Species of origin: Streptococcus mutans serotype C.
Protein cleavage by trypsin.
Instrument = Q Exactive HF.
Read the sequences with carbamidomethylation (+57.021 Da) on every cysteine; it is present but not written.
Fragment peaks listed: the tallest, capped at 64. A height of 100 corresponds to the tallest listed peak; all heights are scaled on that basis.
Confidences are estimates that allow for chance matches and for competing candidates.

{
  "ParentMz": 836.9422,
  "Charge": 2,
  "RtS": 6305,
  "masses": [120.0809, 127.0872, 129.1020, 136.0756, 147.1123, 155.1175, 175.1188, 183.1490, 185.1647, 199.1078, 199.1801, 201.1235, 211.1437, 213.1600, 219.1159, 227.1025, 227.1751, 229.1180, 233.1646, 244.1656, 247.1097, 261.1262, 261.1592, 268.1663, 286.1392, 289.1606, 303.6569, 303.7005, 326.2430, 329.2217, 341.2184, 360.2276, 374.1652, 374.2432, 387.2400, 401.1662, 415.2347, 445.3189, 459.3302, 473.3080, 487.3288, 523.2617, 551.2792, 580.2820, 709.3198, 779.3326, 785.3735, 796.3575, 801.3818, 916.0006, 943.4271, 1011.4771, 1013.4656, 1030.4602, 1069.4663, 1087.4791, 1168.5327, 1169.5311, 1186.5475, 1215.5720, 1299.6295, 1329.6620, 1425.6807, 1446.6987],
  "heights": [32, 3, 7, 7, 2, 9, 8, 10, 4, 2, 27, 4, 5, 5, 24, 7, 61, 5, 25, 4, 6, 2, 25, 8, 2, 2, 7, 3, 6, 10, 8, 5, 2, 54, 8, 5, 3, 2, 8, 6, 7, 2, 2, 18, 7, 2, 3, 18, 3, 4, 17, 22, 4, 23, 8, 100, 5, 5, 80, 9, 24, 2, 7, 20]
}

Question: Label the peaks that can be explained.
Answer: 175.1188 = y1, 289.1606 = y2, 523.2617 = y4, 580.2820 = y5, 709.3198 = y6, 796.3575 = y7, 943.4271 = y8, 1030.4602 = y9, 1087.4791 = y10, 1186.5475 = y11, 1299.6295 = y12, 1446.6987 = y13, 227.1751 = b2, 374.2432 = b3, 487.3288 = b4, 779.3326 = y7-NH3, 1069.4663 = y10-H2O, 1168.5327 = y11-H2O, 1169.5311 = y11-NH3, 199.1801 = a2, 459.3302 = a4, 185.1647 = internal-IV-CO, 213.1600 = internal-IV, 233.1646 = internal-LF-CO, 261.1592 = internal-LF, 360.2276 = internal-FIV, 473.3080 = internal-LFIV, 120.0809 = F immonium

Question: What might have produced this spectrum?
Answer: ILFIVGSFSEGSFNR (near certain, 99%)

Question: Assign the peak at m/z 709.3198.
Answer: m/z 709.3198 is labelled y6, which refers to the last 6 residues (EGSFNR), charge 1+.